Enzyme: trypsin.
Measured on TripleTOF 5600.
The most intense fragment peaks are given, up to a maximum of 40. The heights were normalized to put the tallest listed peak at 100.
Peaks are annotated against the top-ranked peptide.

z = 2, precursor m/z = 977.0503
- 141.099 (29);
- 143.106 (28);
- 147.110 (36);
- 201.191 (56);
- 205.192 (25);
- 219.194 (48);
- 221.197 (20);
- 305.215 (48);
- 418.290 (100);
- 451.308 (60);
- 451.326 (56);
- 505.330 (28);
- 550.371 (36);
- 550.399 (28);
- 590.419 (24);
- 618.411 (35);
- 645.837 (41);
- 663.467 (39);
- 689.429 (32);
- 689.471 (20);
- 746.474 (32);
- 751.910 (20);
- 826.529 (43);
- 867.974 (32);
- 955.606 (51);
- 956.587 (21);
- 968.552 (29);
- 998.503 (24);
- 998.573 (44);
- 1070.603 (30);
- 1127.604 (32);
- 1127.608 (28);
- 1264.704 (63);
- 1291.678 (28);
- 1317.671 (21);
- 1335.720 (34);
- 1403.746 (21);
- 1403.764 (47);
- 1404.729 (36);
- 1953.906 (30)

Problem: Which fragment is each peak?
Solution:
451.326 y1
663.467 y3
826.529 y4
1070.603 y6
1264.704 y8
1335.720 y9
418.290 b1
505.330 b2
618.411 b3
746.474 b5
998.573 b7
1127.604 b8
645.837 b9++
1403.746 b10
751.910 b11++
590.419 a3
968.552 precursor-NH3++
305.215 cleaved tag

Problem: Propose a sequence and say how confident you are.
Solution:
1. [iTRAQ8plex]-ISLAGHDEYIVK[iTRAQ8plex] (prob. 99%)

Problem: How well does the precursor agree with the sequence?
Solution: The theoretical value, m/z 977.0669, yields a relative error of -17.0 ppm.

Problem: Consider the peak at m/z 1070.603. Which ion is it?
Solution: It is y6 at m/z 1070.603: the last 6 residues (DEYIVK), charge 1+.

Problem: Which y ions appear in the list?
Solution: y1, y3, y4, y6, y8 and y9.